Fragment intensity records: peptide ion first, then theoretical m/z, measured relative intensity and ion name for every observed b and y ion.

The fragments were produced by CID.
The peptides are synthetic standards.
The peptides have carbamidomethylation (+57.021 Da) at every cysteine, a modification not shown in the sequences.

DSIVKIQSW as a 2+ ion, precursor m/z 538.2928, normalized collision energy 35
  picco 873.5193 int. 15 = y7+
  picco 871.4883 int. 52 = b8+
  picco 784.4564 int. 66 = b7+
  picco 760.4352 int. 100 = y6+
  picco 661.3668 int. 60 = y5+
  picco 656.3978 int. 11 = b6+
  picco 543.3137 int. 1 = b5+
  picco 533.2719 int. 1 = y4+
  picco 480.7793 int. 1 = y8++
  picco 437.2633 int. 36 = y7++
  picco 436.2478 int. 5 = b8++
  picco 420.1878 int. 8 = y3+
  picco 415.2187 int. 37 = b4+
  picco 331.1870 int. 1 = y5++
  picco 316.1503 int. 30 = b3+
  picco 292.1292 int. 56 = y2+
  picco 272.1605 int. 1 = b5++
  picco 205.0972 int. 26 = y1+
  picco 203.0663 int. 6 = b2+

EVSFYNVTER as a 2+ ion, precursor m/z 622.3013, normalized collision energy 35
  picco 1114.5527 int. 1 = y9+
  picco 1069.4836 int. 2 = b9+
  picco 1015.4843 int. 61 = y8+
  picco 940.4411 int. 1 = b8+
  picco 928.4523 int. 16 = y7+
  picco 839.3934 int. 6 = b7+
  picco 781.3839 int. 100 = y6+
  picco 740.3250 int. 2 = b6+
  picco 618.3206 int. 8 = y5+
  picco 557.7800 int. 2 = y9++
  picco 508.2458 int. 37 = y8++
  picco 504.2776 int. 28 = y4+
  picco 464.7298 int. 13 = y7++
  picco 463.2187 int. 5 = b4+
  picco 405.2092 int. 94 = y3+
  picco 391.1956 int. 1 = y6++
  picco 316.1503 int. 3 = b3+
  picco 309.6639 int. 1 = y5++
  picco 304.1616 int. 14 = y2+
  picco 229.1183 int. 10 = b2+
  picco 175.1190 int. 2 = y1+

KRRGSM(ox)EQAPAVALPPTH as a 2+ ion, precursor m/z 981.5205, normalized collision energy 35
  picco 1806.9644 int. 1 = b17+
  picco 1705.9166 int. 1 = b16+
  picco 1677.8378 int. 3 = y16+
  picco 1521.7366 int. 4 = y15+
  picco 1511.8112 int. 12 = b14+
  picco 1464.7151 int. 1 = y14+
  picco 1398.7271 int. 4 = b13+
  picco 1377.6831 int. 2 = y13+
  picco 1327.6899 int. 2 = b12+
  picco 1230.6477 int. 3 = y12+
  picco 1228.6215 int. 2 = b11+
  picco 1101.6051 int. 14 = y11+
  picco 1060.5316 int. 1 = b9+
  picco 989.4945 int. 2 = b8+
  picco 917.4730 int. 100 = y17++
  picco 903.9858 int. 31 = b17++
  picco 902.5094 int. 11 = y9+
  picco 861.4360 int. 9 = b7+
  picco 853.4620 int. 5 = b16++
  picco 839.4225 int. 2 = y16++
  picco 805.4567 int. 3 = y8+
  picco 804.9355 int. 3 = b15++
  picco 761.3719 int. 4 = y15++
  picco 756.4092 int. 6 = b14++
  picco 734.4196 int. 3 = y7+
  picco 732.3934 int. 4 = b6+
  picco 699.8672 int. 4 = b13++
  picco 689.3452 int. 1 = y13++
  picco 635.3511 int. 4 = y6+
  picco 615.8275 int. 1 = y12++
  picco 585.3580 int. 2 = b5+
  picco 564.3140 int. 5 = y5+
  picco 551.3062 int. 1 = y11++
  picco 498.3259 int. 1 = b4+
  picco 451.2299 int. 48 = y4+
  picco 441.3045 int. 5 = b3+
  picco 354.1772 int. 3 = y3+
  picco 285.2033 int. 1 = b2+

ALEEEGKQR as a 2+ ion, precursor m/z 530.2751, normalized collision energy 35
  picco 885.4312 int. 30 = b8+
  picco 875.4218 int. 66 = y7+
  picco 757.3727 int. 9 = b7+
  picco 746.3792 int. 67 = y6+
  picco 629.2777 int. 9 = b6+
  picco 617.3365 int. 43 = y5+
  picco 572.2562 int. 9 = b5+
  picco 494.7565 int. 53 = y8++
  picco 488.2939 int. 64 = y4+
  picco 443.2193 int. 39 = b8++
  picco 443.2137 int. 39 = b4+
  picco 438.2145 int. 100 = y7++
  picco 431.2725 int. 13 = y3+
  picco 379.1900 int. 3 = b7++
  picco 373.6932 int. 8 = y6++
  picco 314.1711 int. 16 = b3+
  picco 309.1719 int. 7 = y5++
  picco 303.1775 int. 32 = y2+
  picco 185.1284 int. 26 = b2+
  picco 175.1190 int. 30 = y1+

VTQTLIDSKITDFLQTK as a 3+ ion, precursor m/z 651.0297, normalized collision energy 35
  picco 1804.9691 int. 1 = b16+
  picco 1315.7103 int. 1 = b12+
  picco 1295.6842 int. 1 = y11+
  picco 1200.6835 int. 1 = b11+
  picco 1180.6572 int. 1 = y10+
  picco 1099.6357 int. 3 = b10+
  picco 1093.6252 int. 1 = y9+
  picco 986.5517 int. 16 = b9+
  picco 965.5302 int. 7 = y8+
  picco 926.5068 int. 20 = y16++
  picco 902.9882 int. 3 = b16++
  picco 875.9829 int. 100 = y15++
  picco 858.4567 int. 12 = b8+
  picco 852.4644 int. 41 = b15++
  picco 852.4462 int. 41 = y7+
  picco 811.9536 int. 54 = y14++
  picco 788.4351 int. 5 = b14++
  picco 771.4247 int. 5 = b7+
  picco 761.4298 int. 23 = y13++
  picco 751.3985 int. 14 = y6+
  picco 731.8930 int. 9 = b13++
  picco 704.8878 int. 98 = y12++
  picco 658.3588 int. 3 = b12++
  picco 656.3978 int. 7 = b6+
  picco 636.3715 int. 28 = y5+
  picco 600.8453 int. 11 = b11++
  picco 590.8323 int. 43 = y10++
  picco 550.3215 int. 11 = b10++
  picco 547.3162 int. 5 = y9++
  picco 543.3137 int. 20 = b5+
  picco 493.7795 int. 5 = b9++
  picco 489.3031 int. 7 = y4+
  picco 483.2687 int. 4 = y8++
  picco 430.2296 int. 7 = b4+
  picco 426.7267 int. 7 = y7++
  picco 376.2191 int. 7 = y3+
  picco 376.2029 int. 7 = y6++
  picco 329.1819 int. 2 = b3+
  picco 318.6894 int. 1 = y5++
  picco 248.1605 int. 3 = y2+
  picco 245.1552 int. 1 = y4++
  picco 201.1234 int. 5 = b2+

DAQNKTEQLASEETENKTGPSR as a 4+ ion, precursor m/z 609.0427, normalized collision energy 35
  picco 1444.6550 int. 1 = b13+
  picco 1405.6554 int. 1 = y13+
  picco 1186.5698 int. 1 = b11+
  picco 1124.0460 int. 1 = y20++
  picco 1099.5378 int. 1 = b10+
  picco 1086.5062 int. 1 = b20++
  picco 1037.9799 int. 1 = b19++
  picco 1028.5007 int. 2 = b9+
  picco 1009.4691 int. 1 = b18++
  picco 1002.9952 int. 1 = y18++
  picco 989.5010 int. 1 = y9+
  picco 958.9453 int. 3 = b17++
  picco 915.4166 int. 8 = b8+
  picco 894.8978 int. 1 = b16++
  picco 888.4534 int. 22 = y8+
  picco 888.4240 int. 22 = y16++
  picco 837.8763 int. 2 = b15++
  picco 823.9026 int. 10 = y15++
  picco 787.3581 int. 8 = b7+
  picco 773.3788 int. 7 = y21+++
  picco 773.3550 int. 7 = b14++
  picco 759.8734 int. 20 = y14++
  picco 753.6839 int. 4 = b21+++
  picco 749.6998 int. 38 = y20+++
  picco 722.8312 int. 3 = b13++
  picco 707.0135 int. 26 = y19+++
  picco 703.3313 int. 94 = y13++
  picco 692.3223 int. 14 = b19+++
  picco 673.3151 int. 28 = b18+++
  picco 668.9993 int. 16 = y18+++
  picco 667.8127 int. 100 = y12++
  picco 658.3155 int. 7 = b6+
  picco 658.3099 int. 7 = b12++
  picco 645.3679 int. 2 = y6+
  picco 639.6326 int. 9 = b17+++
  picco 626.3010 int. 2 = y17+++
  picco 624.2968 int. 18 = y11++
  picco 593.7886 int. 19 = b11++
  picco 592.6184 int. 10 = y16+++
  picco 559.7755 int. 12 = y10++
  picco 557.2678 int. 8 = b5+
  picco 550.2725 int. 52 = b10++
  picco 549.6042 int. 5 = y15+++
  picco 517.2729 int. 8 = y5+
  picco 514.7540 int. 41 = b9++
  picco 506.9180 int. 8 = y14+++
  picco 495.2542 int. 8 = y9++
  picco 469.2233 int. 4 = y13+++
  picco 458.2120 int. 13 = b8++
  picco 445.5443 int. 5 = y12+++
  picco 444.7303 int. 13 = y8++
  picco 429.1729 int. 2 = b4+
  picco 416.5336 int. 10 = y11+++
  picco 416.2252 int. 10 = y4+
  picco 394.1827 int. 5 = b7++
  picco 380.2090 int. 4 = y7++
  picco 359.2037 int. 7 = y3+
  picco 330.5052 int. 1 = y9+++
  picco 323.1876 int. 1 = y6++
  picco 315.1299 int. 2 = b3+
  picco 279.1375 int. 1 = b5++
  picco 262.1510 int. 1 = y2+
  picco 259.1401 int. 1 = y5++
  picco 253.8084 int. 2 = y7+++
  picco 187.0713 int. 2 = b2+
  picco 180.1055 int. 1 = y3++
  picco 175.1190 int. 2 = y1+

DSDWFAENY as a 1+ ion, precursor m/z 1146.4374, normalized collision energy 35
  picco 1031.4105 int. 1 = y8+
  picco 965.3635 int. 59 = b8+
  picco 944.3785 int. 3 = y7+
  picco 851.3206 int. 100 = b7+
  picco 829.3515 int. 14 = y6+
  picco 722.2780 int. 37 = b6+
  picco 651.2409 int. 34 = b5+
  picco 643.2722 int. 17 = y5+
  picco 504.1725 int. 5 = b4+
  picco 496.2038 int. 6 = y4+
  picco 425.1667 int. 1 = y3+
  picco 318.0932 int. 1 = b3+

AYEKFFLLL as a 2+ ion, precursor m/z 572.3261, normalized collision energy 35
  picco 1012.5502 int. 40 = b8+
  picco 909.5444 int. 27 = y7+
  picco 899.4662 int. 73 = b7+
  picco 786.3821 int. 15 = b6+
  picco 780.5018 int. 15 = y6+
  picco 652.4069 int. 3 = y5+
  picco 639.3137 int. 7 = b5+
  picco 536.8075 int. 2 = y8++
  picco 506.7787 int. 100 = b8++
  picco 492.2453 int. 5 = b4+
  picco 450.2367 int. 12 = b7++
  picco 364.1503 int. 6 = b3+
  picco 358.2700 int. 7 = y3+
  picco 320.1605 int. 1 = b5++
  picco 245.1860 int. 19 = y2+
  picco 235.1077 int. 16 = b2+

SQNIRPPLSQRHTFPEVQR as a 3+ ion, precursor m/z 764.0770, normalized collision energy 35
  picco 1414.7662 int. 1 = b12+
  picco 1384.7080 int. 1 = y11+
  picco 1297.6760 int. 1 = y10+
  picco 1277.7073 int. 3 = b11+
  picco 1169.6174 int. 1 = y9+
  picco 1121.6062 int. 12 = b10+
  picco 1102.0958 int. 5 = y18++
  picco 1058.5559 int. 62 = b18++
  picco 1013.5163 int. 47 = y8+
  picco 994.5267 int. 25 = b17++
  picco 993.5476 int. 13 = b9+
  picco 981.0450 int. 12 = y16++
  picco 944.9925 int. 70 = b16++
  picco 924.5030 int. 7 = y15++
  picco 906.5156 int. 20 = b8+
  picco 880.4712 int. 9 = b15++
  picco 876.4574 int. 36 = y7+
  picco 846.4525 int. 53 = y14++
  picco 831.9448 int. 15 = b14++
  picco 797.9261 int. 14 = y13++
  picco 793.4315 int. 4 = b7+
  picco 775.4097 int. 11 = y6+
  picco 758.4106 int. 25 = b13++
  picco 749.3997 int. 100 = y12++
  picco 707.8867 int. 22 = b12++
  picco 696.3787 int. 14 = b6+
  picco 692.8577 int. 51 = y11++
  picco 649.3416 int. 13 = y10++
  picco 639.3573 int. 50 = b11++
  picco 628.3413 int. 25 = y5+
  picco 599.3260 int. 38 = b5+
  picco 585.3123 int. 7 = y9++
  picco 561.3067 int. 6 = b10++
  picco 531.2885 int. 3 = y4+
  picco 507.2618 int. 5 = y8++
  picco 497.2774 int. 5 = b9++
  picco 443.2249 int. 8 = b4+
  picco 402.2459 int. 24 = y3+
  picco 397.2194 int. 4 = b7++
  picco 388.2085 int. 3 = y6++
  picco 348.6930 int. 4 = b6++
  picco 330.1408 int. 6 = b3+
  picco 303.1775 int. 3 = y2+
  picco 300.1666 int. 3 = b5++
  picco 216.0979 int. 1 = b2+

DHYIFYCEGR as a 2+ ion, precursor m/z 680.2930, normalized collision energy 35
  picco 1244.5518 int. 1 = y9+
  picco 1185.4669 int. 1 = b9+
  picco 1128.4456 int. 5 = b8+
  picco 1107.4928 int. 80 = y8+
  picco 999.4029 int. 2 = b7+
  picco 944.4294 int. 80 = y7+
  picco 839.3723 int. 9 = b6+
  picco 831.3454 int. 100 = y6+
  picco 684.2770 int. 18 = y5+
  picco 676.3090 int. 1 = b5+
  picco 622.7795 int. 33 = y9++
  picco 593.2371 int. 2 = b9++
  picco 564.7264 int. 1 = b8++
  picco 554.2501 int. 1 = y8++
  picco 529.2405 int. 31 = b4+
  picco 521.2137 int. 15 = y4+
  picco 500.2051 int. 1 = b7++
  picco 420.1898 int. 1 = b6++
  picco 416.1763 int. 65 = y6++
  picco 416.1565 int. 65 = b3+
  picco 361.1830 int. 2 = y3+
  picco 253.0931 int. 38 = b2+
  picco 232.1404 int. 4 = y2+

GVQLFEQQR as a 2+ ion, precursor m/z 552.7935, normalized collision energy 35
  picco 948.4897 int. 8 = y7+
  picco 930.4680 int. 16 = b8+
  picco 820.4312 int. 56 = y6+
  picco 802.4094 int. 19 = b7+
  picco 707.3471 int. 100 = y5+
  picco 674.3508 int. 29 = b6+
  picco 560.2787 int. 66 = y4+
  picco 545.3082 int. 56 = b5+
  picco 524.2827 int. 37 = y8++
  picco 474.7485 int. 65 = y7++
  picco 431.2361 int. 41 = y3+
  picco 398.2398 int. 39 = b4+
  picco 354.1772 int. 3 = y5++
  picco 303.1775 int. 22 = y2+
  picco 285.1557 int. 52 = b3+
  picco 280.6430 int. 1 = y4++
  picco 175.1190 int. 8 = y1+
  picco 157.0972 int. 2 = b2+

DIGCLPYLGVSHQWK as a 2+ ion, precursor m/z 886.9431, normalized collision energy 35
  picco 1626.7733 int. 3 = b14+
  picco 1544.7678 int. 1 = y13+
  picco 1487.7463 int. 1 = y12+
  picco 1440.6940 int. 4 = b13+
  picco 1327.7157 int. 11 = y11+
  picco 1312.6354 int. 3 = b12+
  picco 1214.6317 int. 100 = y10+
  picco 1175.5765 int. 1 = b11+
  picco 1117.5789 int. 4 = y9+
  picco 1088.5444 int. 5 = b10+
  picco 989.4761 int. 1 = b9+
  picco 954.5156 int. 14 = y8+
  picco 932.4546 int. 7 = b8+
  picco 841.4315 int. 31 = y7+
  picco 829.4296 int. 20 = y14++
  picco 819.3705 int. 7 = b7+
  picco 784.4100 int. 5 = y6+
  picco 772.8876 int. 17 = y13++
  picco 744.3768 int. 3 = y12++
  picco 685.3416 int. 15 = y5+
  picco 664.3615 int. 5 = y11++
  picco 656.3073 int. 1 = b6+
  picco 607.8195 int. 7 = y10++
  picco 598.3096 int. 4 = y4+
  picco 559.2931 int. 10 = y9++
  picco 559.2545 int. 10 = b5+
  picco 477.7614 int. 1 = y8++
  picco 461.2507 int. 2 = y3+
  picco 446.1704 int. 7 = b4+
  picco 421.2194 int. 1 = y7++
  picco 333.1921 int. 2 = y2+
  picco 286.1397 int. 1 = b3+

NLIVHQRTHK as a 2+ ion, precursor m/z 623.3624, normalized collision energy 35
  picco 1131.6746 int. 1 = y9+
  picco 1099.6119 int. 24 = b9+
  picco 1018.5905 int. 12 = y8+
  picco 962.5530 int. 20 = b8+
  picco 905.5064 int. 76 = y7+
  picco 861.5054 int. 17 = b7+
  picco 806.4380 int. 83 = y6+
  picco 705.4042 int. 15 = b6+
  picco 669.3791 int. 38 = y5+
  picco 577.3456 int. 38 = b5+
  picco 550.3096 int. 100 = b9++
  picco 541.3205 int. 54 = y4+
  picco 509.7989 int. 73 = y8++
  picco 481.7802 int. 7 = b8++
  picco 453.2568 int. 28 = y7++
  picco 440.2867 int. 12 = b4+
  picco 431.2563 int. 6 = b7++
  picco 403.7226 int. 8 = y6++
  picco 385.2194 int. 9 = y3+
  picco 353.2057 int. 4 = b6++
  picco 341.2183 int. 61 = b3+
  picco 335.1932 int. 1 = y5++
  picco 289.1765 int. 1 = b5++
  picco 284.1717 int. 5 = y2+
  picco 228.1343 int. 19 = b2+

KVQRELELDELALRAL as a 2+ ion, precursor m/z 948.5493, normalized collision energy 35
  picco 1767.9963 int. 1 = y15+
  picco 1668.9279 int. 1 = y14+
  picco 1540.8694 int. 1 = y13+
  picco 1537.8584 int. 3 = b13+
  picco 1424.7744 int. 5 = b12+
  picco 1384.7682 int. 8 = y12+
  picco 1353.7373 int. 4 = b11+
  picco 1255.7256 int. 9 = y11+
  picco 1240.6532 int. 17 = b10+
  picco 1142.6416 int. 5 = y10+
  picco 1111.6106 int. 99 = b9+
  picco 1013.5990 int. 25 = y9+
  picco 996.5837 int. 6 = b8+
  picco 900.5149 int. 9 = y8+
  picco 884.5018 int. 20 = y15++
  picco 883.4996 int. 40 = b7+
  picco 883.0020 int. 8 = b15++
  picco 847.4834 int. 37 = b14++
  picco 834.9676 int. 4 = y14++
  picco 785.4880 int. 100 = y7+
  picco 770.9383 int. 3 = y13++
  picco 769.4329 int. 5 = b13++
  picco 754.4570 int. 4 = b6+
  picco 712.8908 int. 6 = b12++
  picco 677.3723 int. 3 = b11++
  picco 656.4454 int. 25 = y6+
  picco 641.3729 int. 5 = b5+
  picco 628.3665 int. 1 = y11++
  picco 620.8303 int. 2 = b10++
  picco 571.8244 int. 1 = y10++
  picco 556.3090 int. 2 = b9++
  picco 543.3613 int. 5 = y5+
  picco 512.3303 int. 4 = b4+
  picco 507.3031 int. 1 = y9++
  picco 498.7955 int. 1 = b8++
  picco 472.3242 int. 3 = y4+
  picco 359.2401 int. 2 = y3+
  picco 356.2292 int. 1 = b3+